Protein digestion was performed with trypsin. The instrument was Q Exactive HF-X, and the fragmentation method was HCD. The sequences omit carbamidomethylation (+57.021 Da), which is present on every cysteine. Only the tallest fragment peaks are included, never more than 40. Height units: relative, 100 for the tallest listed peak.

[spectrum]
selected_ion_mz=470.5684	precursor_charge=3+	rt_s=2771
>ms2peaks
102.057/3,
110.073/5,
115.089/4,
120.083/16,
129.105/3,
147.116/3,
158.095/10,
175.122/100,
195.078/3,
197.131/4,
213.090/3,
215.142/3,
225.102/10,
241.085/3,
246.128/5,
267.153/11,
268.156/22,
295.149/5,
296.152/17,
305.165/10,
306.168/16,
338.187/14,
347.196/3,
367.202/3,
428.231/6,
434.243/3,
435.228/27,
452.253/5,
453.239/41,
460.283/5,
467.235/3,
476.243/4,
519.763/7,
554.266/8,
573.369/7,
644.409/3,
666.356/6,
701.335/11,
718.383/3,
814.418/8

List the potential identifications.
EEISHIFSEYR
Confidence: high

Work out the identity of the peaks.
a1+ (102.057); imm(H) (110.073); imm(F) (120.083); y1-NH3+ (158.095); y1+ (175.122); int SH (225.102); b2-H2O+ (241.085); y2+ (338.187); y7-H2O++ (467.235); y7++ (476.243); y8++ (519.763); y4+ (554.266); y5+ (701.335); y6+ (814.418)

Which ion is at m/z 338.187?
The signal at m/z 338.187 corresponds to y2+, namely the last 2 residues (YR), charge 1+.

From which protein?
Formate acetyltransferase (pflB, A0A2X0QM41, Brochothrix thermosphacta), residues 137 to 147 (not unique: other genes encoding it, 1).

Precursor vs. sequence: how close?
Using the theoretical m/z of 470.5614, one obtains an error of +14.9 ppm.